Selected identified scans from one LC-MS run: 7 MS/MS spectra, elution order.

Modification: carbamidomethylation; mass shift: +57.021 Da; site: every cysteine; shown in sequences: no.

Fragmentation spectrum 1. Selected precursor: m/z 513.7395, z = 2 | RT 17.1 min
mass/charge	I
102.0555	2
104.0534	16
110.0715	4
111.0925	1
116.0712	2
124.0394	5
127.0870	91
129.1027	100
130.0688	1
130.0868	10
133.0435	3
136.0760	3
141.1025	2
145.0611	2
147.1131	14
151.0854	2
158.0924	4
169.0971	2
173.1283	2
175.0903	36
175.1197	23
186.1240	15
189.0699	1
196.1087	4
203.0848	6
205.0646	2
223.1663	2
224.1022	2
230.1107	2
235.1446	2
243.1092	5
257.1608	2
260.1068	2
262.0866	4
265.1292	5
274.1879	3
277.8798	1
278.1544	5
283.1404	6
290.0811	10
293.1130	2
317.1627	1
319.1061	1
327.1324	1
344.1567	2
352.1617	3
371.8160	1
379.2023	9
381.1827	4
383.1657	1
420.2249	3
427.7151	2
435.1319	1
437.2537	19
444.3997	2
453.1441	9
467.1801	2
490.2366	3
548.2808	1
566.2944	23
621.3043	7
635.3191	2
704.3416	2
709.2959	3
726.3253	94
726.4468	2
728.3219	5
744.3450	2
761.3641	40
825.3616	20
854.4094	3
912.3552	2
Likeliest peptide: DGKCEYVR [almost certain, 99%]
Bonds covered: 6 of 7 | Protein match: Uncharacterized protein (HMPREF9195_01286, A0AA87NUP3) | Residues: 96-103 | Order taken from the database: D1-G2
Peak assignments:
  102.0555 imm. E
  133.0435 imm. C(cam)
  136.0760 imm. Y
  145.0611 a2
  158.0924 y1-NH3
  175.1197 y1
  257.1608 y2-NH3
  274.1879 y2
  283.1404 b3-H2O
  420.2249 y3-NH3
  427.7151 y6^2
  435.1319 internal-CEY-H2O
  437.2537 y3
  453.1441 internal-CEY
  548.2808 y4-H2O
  566.2944 y4
  709.2959 y5-NH3
  726.3253 y5
  854.4094 y6
Further peaks fit a co-eluting peptide: AMGM(+15.99)NQTMK [z=2] - y1 147.1131, b2 203.0848, b3 260.1068, y2 278.1544, y3 379.2023, y5 621.3043, y7 825.3616

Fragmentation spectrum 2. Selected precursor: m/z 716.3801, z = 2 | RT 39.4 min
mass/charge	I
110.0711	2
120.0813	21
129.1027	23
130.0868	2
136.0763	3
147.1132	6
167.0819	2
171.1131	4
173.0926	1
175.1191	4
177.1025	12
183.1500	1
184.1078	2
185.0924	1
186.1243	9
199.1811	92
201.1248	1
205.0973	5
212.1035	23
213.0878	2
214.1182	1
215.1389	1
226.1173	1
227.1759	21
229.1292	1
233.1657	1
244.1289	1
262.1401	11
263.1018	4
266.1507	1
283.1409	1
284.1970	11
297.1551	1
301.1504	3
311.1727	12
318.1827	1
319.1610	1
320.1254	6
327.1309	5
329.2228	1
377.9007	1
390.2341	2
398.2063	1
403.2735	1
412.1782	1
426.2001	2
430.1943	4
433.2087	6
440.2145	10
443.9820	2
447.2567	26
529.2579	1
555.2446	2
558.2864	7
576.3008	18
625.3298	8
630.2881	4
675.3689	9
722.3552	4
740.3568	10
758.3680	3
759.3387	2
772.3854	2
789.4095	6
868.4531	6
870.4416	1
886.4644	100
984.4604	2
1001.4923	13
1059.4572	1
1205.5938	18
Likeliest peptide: IIGFDPNVEGKDK [almost certain, 99%]
Bonds covered: 11 of 12 | Protein match: 2',3'-cyclic-nucleotide 2'-phosphodiesterase/3'-nucleotidase (HMPREF9195_00555, A0AA87TFS9) | Residues: 591-603 | Order taken from the database: none
Peak assignments:
  120.0813 imm. F
  129.1027 y1-H2O
  130.0868 y1-NH3
  147.1132 y1
  171.1131 internal-IG
  177.1025 internal-GF-CO
  184.1078 internal-PN-CO
  185.0924 internal-DP-CO
  186.1243 internal-GK
  199.1811 a2
  205.0973 internal-GF
  212.1035 internal-PN
  213.0878 internal-DP
  214.1182 internal-NV
  227.1759 b2
  244.1289 y2-H2O
  262.1401 y2
  263.1018 internal-FD
  284.1970 b3
  301.1504 internal-GKD
  311.1727 internal-PNV
  318.1827 internal-IGF
  320.1254 internal-GFD
  327.1309 internal-DPN
  390.2341 y3
  426.2001 internal-DPNV
  430.1943 internal-EGKD
  433.2087 internal-IGFD
  440.2145 internal-PNVE
  447.2567 y4
  558.2864 y5-H2O
  576.3008 y5
  625.3298 b6-H2O
  675.3689 y6
  740.3568 b7-NH3
  772.3854 y7-NH3
  789.4095 y7
  868.4531 y8-H2O
  886.4644 y8
  984.4604 y9-NH3
  1001.4923 y9

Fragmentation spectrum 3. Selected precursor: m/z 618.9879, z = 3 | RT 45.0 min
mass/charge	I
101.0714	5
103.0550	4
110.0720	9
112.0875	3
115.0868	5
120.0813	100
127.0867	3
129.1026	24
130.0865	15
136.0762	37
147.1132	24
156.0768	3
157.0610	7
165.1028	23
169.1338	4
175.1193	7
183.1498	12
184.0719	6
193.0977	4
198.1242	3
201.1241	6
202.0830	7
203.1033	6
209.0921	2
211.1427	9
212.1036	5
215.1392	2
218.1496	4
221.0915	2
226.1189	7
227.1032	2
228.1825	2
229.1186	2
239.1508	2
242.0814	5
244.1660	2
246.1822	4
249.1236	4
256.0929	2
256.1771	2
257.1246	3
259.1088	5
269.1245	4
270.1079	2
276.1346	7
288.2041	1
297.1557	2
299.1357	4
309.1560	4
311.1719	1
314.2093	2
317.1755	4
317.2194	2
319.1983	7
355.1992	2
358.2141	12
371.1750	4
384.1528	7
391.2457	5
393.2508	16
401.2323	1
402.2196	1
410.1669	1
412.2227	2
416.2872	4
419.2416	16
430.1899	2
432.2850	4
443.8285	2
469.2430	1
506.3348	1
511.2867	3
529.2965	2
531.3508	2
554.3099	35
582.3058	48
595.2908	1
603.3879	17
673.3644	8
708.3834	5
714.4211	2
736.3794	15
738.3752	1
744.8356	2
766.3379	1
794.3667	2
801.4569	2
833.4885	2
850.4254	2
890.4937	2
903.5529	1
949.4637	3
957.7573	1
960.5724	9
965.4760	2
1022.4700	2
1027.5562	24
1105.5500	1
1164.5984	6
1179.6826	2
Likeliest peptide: RVYYPGNDGTEPIFVK [almost certain, 99%]
Bonds covered: 12 of 15 | Protein match: DUF4878 domain-containing protein (HMPREF9195_01816, A0AA87TED2) | Residues: 44-59 | Order taken from the database: R1-V2, P5-G6, T10-E11
Peak assignments:
  112.0875 imm. R-NH3
  120.0813 imm. F
  129.1026 y1-H2O
  130.0865 y1-NH3
  136.0762 imm. Y
  147.1132 y1
  183.1498 internal-PI-CO
  209.0921 internal-EP-H2O
  211.1427 internal-PI
  227.1032 internal-EP
  228.1825 a2
  239.1508 b2-NH3
  246.1822 y2
  256.1771 b2
  269.1245 internal-PGN
  358.2141 internal-PIF
  384.1528 internal-PGND
  391.2457 a3
  393.2508 y3
  401.2323 b3-H2O
  419.2416 b3
  506.3348 y4
  554.3099 a4
  582.3058 b4
  603.3879 y5
  708.3834 a6
  714.4211 y6-H2O
  736.3794 b6
  850.4254 b7
  890.4937 y8
  1022.4700 b9
Further peaks fit a co-eluting peptide: FQGGTTLVLTAK [z=2] - y2 218.1496, b2 276.1346, y3 319.1983, y4 432.2850, y5 531.3508, y9 903.5529, y10 960.5724

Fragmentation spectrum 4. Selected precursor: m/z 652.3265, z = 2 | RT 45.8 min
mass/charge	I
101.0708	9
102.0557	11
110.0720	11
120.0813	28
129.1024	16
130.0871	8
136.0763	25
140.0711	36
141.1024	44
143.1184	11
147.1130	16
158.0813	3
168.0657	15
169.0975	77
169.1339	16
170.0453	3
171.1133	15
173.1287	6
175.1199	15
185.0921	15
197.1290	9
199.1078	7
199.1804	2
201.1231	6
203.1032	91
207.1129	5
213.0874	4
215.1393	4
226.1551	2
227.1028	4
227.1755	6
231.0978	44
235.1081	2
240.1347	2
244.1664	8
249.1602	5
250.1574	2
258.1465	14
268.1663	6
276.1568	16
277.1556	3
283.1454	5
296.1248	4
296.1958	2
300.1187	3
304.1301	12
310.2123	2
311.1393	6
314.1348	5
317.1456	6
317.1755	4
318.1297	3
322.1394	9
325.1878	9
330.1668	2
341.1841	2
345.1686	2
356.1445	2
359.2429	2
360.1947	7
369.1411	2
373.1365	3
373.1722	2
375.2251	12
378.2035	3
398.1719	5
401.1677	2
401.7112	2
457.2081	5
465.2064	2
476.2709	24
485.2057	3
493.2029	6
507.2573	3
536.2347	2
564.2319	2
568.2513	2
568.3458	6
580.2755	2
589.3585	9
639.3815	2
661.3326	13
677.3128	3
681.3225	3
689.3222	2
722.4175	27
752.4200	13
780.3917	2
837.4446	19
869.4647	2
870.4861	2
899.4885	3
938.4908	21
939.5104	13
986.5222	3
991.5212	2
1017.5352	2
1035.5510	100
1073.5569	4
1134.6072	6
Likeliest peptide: TESSFYLTVEK [almost certain, 99%]
Bonds covered: 9 of 10 | Protein match: DUF2259 domain-containing protein (HMPREF9195_00234, A0AA87NRG4) | Residues: 149-159 | Order taken from the database: T1-E2
Peak assignments:
  102.0557 imm. E
  120.0813 imm. F
  129.1024 y1-H2O
  130.0871 y1-NH3
  136.0763 imm. Y
  147.1130 y1
  203.1032 a2
  213.0874 b2-H2O
  231.0978 b2
  258.1465 y2-H2O
  276.1568 y2
  300.1187 b3-H2O
  304.1301 internal-SSF-H2O
  318.1297 b3
  322.1394 internal-SSF
  330.1668 internal-TVE
  360.1947 internal-YLT-H2O
  375.2251 y3
  378.2035 internal-YLT
  398.1719 internal-SFY
  476.2709 y4
  485.2057 internal-SSFY
  589.3585 y5
  752.4200 y6
  899.4885 y7
  986.5222 y8
  1073.5569 y9

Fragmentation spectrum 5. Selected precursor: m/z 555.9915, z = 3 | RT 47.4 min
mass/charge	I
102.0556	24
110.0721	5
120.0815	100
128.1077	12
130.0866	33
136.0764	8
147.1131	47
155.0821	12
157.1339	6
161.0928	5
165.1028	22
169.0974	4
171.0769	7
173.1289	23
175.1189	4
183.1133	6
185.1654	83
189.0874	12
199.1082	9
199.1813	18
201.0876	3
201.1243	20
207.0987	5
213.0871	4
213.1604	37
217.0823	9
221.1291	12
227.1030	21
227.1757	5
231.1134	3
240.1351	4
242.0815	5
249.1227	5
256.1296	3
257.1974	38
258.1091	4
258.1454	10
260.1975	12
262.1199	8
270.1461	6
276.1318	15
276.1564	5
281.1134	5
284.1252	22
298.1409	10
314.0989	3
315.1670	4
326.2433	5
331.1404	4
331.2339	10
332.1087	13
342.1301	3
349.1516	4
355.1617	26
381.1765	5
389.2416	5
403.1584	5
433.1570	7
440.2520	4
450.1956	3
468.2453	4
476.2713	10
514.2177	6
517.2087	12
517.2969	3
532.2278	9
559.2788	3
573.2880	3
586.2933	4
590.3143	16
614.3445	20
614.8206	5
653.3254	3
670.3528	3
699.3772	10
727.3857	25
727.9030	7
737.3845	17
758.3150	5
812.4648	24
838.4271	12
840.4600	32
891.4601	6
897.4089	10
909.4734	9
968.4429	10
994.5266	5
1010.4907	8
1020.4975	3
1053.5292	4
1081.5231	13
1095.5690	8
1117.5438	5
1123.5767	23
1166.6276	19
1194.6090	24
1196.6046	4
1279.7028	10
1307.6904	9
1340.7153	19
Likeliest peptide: VIIIGDRDGIPGEAIK [highly likely, 90%]
Bonds covered: 7 of 15 | Protein match: Glycine/sarcosine/betaine reductase complex component A (HMPREF9195_02119, A0AA87TE92) | Residues: 8-23 | Order taken from the database: V1-I2, I4-I10, G12-E13
Peak assignments:
  102.0556 imm. E
  130.0866 y1-NH3
  147.1131 y1
  185.1654 a2
  213.1604 b2
  258.1091 internal-GEA
  260.1975 y2
  284.1252 internal-PGE
  326.2433 b3
  331.2339 y3
  355.1617 internal-PGEA
  468.2453 internal-PGEAI
  517.2969 y5
  614.3445 y6
  1340.7153 y13
Further peaks fit a co-eluting peptide: VTSEDPEATFNSLEK [z=3] - b2 201.1243, y2 276.1564, y3 389.2416, y4 476.2713, b5 532.2278, y5 590.3143, y6 737.3845, b7 758.3150, y7 838.4271, y8 909.4734

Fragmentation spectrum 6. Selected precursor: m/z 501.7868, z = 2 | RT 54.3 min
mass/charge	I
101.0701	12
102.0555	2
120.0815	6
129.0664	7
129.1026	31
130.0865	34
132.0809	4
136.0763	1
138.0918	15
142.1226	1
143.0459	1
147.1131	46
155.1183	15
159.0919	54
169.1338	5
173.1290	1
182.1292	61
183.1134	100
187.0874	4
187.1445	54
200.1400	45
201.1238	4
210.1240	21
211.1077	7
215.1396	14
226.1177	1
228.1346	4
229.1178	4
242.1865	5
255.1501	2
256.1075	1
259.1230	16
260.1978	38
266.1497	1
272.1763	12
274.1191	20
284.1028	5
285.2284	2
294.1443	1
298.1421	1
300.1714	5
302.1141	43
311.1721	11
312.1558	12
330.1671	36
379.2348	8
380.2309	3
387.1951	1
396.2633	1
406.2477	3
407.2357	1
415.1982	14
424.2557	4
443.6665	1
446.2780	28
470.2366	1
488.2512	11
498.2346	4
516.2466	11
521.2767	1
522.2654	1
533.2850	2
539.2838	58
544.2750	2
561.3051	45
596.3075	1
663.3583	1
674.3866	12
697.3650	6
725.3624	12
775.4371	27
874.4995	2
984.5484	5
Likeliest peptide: QVTIDWLK [almost certain, 99%]
Bonds covered: 7 of 7 | Protein match: 8-amino-7-ketopelargonate synthase (HMPREF9195_00876, A0AA87NRD8) | Residues: 256-263 | Order taken from the database: none
Peak assignments:
  101.0701 a1
  129.1026 y1-H2O
  130.0865 y1-NH3
  147.1131 y1
  159.0919 imm. W
  173.1290 internal-VT-CO
  183.1134 internal-VT-H2O
  187.1445 internal-TI-CO
  200.1400 a2
  201.1238 internal-VT
  210.1240 b2-H2O
  211.1077 b2-NH3
  215.1396 internal-TI
  228.1346 b2
  229.1178 internal-ID
  242.1865 y2-H2O
  260.1978 y2
  272.1763 internal-WL-CO
  274.1191 internal-DW-CO
  300.1714 internal-WL
  302.1141 internal-DW
  311.1721 b3-H2O
  312.1558 b3-NH3
  330.1671 internal-TID
  415.1982 internal-IDW
  424.2557 b4-H2O
  446.2780 y3
  516.2466 internal-TIDW
  539.2838 b5-H2O
  544.2750 y4-NH3
  561.3051 y4
  674.3866 y5
  725.3624 b6-H2O
  775.4371 y6
  874.4995 y7

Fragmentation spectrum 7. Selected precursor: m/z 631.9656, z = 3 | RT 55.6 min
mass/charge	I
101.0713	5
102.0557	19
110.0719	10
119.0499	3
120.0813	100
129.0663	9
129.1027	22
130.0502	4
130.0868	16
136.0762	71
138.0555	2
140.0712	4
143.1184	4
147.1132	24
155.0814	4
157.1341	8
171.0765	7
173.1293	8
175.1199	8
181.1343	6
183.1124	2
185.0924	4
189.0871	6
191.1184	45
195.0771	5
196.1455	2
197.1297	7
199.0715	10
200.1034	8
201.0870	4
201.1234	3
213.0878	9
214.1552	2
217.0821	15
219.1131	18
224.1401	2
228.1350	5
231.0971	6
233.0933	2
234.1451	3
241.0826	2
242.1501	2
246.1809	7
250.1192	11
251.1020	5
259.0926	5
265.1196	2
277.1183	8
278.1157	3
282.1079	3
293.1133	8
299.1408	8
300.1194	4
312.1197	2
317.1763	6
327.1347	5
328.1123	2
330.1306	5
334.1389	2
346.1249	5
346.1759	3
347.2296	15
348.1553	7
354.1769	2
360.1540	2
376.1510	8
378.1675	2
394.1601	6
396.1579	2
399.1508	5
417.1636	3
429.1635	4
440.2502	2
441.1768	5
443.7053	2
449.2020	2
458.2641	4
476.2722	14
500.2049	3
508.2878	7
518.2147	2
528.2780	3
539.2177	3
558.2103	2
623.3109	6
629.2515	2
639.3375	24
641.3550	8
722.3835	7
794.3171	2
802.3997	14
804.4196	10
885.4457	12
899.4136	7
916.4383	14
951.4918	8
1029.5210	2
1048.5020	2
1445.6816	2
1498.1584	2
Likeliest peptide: AFETSEEALNYYETVK [almost certain, 99%]
Bonds covered: 12 of 15 | Protein match: Treponemal membrane protein A (HMPREF9195_01440, A0AA87NPU8) | Residues: 163-178 | Order taken from the database: A1-F2, S5-E7
Peak assignments:
  102.0557 imm. E
  120.0813 imm. F
  129.1027 y1-H2O
  130.0868 y1-NH3
  136.0762 imm. Y
  147.1132 y1
  171.0765 internal-TS-H2O
  173.1293 internal-TV-CO
  183.1124 internal-TV-H2O
  189.0871 internal-TS
  191.1184 a2
  199.0715 internal-SE-H2O
  201.0870 internal-EA
  201.1234 internal-TV
  213.0878 internal-ET-H2O
  217.0821 internal-SE
  219.1131 b2
  228.1350 internal-LN
  231.0971 internal-ET
  241.0826 internal-EE-H2O
  246.1809 y2
  250.1192 internal-NY-CO
  259.0926 internal-EE
  265.1196 internal-YE-CO
  277.1183 internal-FE
  278.1157 internal-NY
  293.1133 internal-YE
  299.1408 internal-YY-CO
  312.1197 internal-EEA-H2O
  327.1347 internal-YY
  328.1123 internal-SEE-H2O
  330.1306 internal-EEA
  346.1249 internal-SEE
  347.2296 y3
  348.1553 b3
  360.1540 internal-FET-H2O
  376.1510 internal-YET-H2O
  378.1675 internal-FET
  394.1601 internal-YET
  417.1636 internal-SEEA
  441.1768 internal-NYY
  449.2020 b4
  458.2641 y4-H2O
  476.2722 y4
  639.3375 y5
  794.3171 b7
  802.3997 y6
  899.4136 y7-NH3
  916.4383 y7
  1029.5210 y8
  1445.6816 y12

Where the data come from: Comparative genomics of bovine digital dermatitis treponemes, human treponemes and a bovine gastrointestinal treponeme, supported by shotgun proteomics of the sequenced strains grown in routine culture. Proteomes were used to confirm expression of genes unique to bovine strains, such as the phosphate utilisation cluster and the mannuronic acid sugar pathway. Recorded for this sample: material: cell pellet. Digest: trypsin. Data were collected on Q Exactive.